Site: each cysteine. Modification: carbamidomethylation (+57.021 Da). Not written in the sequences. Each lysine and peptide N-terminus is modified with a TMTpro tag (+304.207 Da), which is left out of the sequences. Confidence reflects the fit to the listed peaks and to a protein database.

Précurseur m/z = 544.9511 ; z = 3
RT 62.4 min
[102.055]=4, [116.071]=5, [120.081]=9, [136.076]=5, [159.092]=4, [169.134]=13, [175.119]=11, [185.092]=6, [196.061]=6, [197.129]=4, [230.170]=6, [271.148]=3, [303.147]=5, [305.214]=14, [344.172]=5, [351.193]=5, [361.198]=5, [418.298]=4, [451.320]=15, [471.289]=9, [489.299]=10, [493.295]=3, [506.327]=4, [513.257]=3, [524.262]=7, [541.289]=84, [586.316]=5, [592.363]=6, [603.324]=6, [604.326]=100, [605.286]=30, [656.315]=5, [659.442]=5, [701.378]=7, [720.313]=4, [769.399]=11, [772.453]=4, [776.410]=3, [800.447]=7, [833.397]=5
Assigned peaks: y(1) = 175.119, y(2) = 361.198, y(4) = 605.286, y(4)²⁺ = 303.147, y(5) = 720.313, y(6) = 833.397, b(2) = 489.299, b(3) = 604.326, b(4) = 701.378, b(5) = 800.447, y(2)-NH3 = 344.172, y(4)-CH4SO = 541.289, y(4)-CH4SO²⁺ = 271.148, y(5)-CH4SO = 656.315, y(6)-CH4SO = 769.399, b(2)-H2O = 471.289, b(3)-H2O = 586.316, a(5) = 772.453, int PV-CO = 169.134, int PV = 197.129, imm. W = 159.092, cleaved tag = 305.214
Peptide candidates:
- PSDPVLDPM(+15.99)WR (0.99)
Modifications: oxidation on M9
Molecular formula: C67[13C]7H114N16[15N]2O21S
Share of listed intensity explained: 77%
Bond coverage: 8 of 10
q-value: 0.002
Organism: Arabidopsis thaliana
Precursor neutral mass: 1631.831 Da
Order taken from the database: P1-S2, P8-M9

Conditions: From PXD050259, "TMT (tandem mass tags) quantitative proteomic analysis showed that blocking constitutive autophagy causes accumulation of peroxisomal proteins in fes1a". Organism of origin: Arabidopsis thaliana. Experimental condition: material: seedlings; medium: MS solid medium. Digestion enzyme: trypsin. MS2 spectra: HCD, acquired on Q Exactive HF.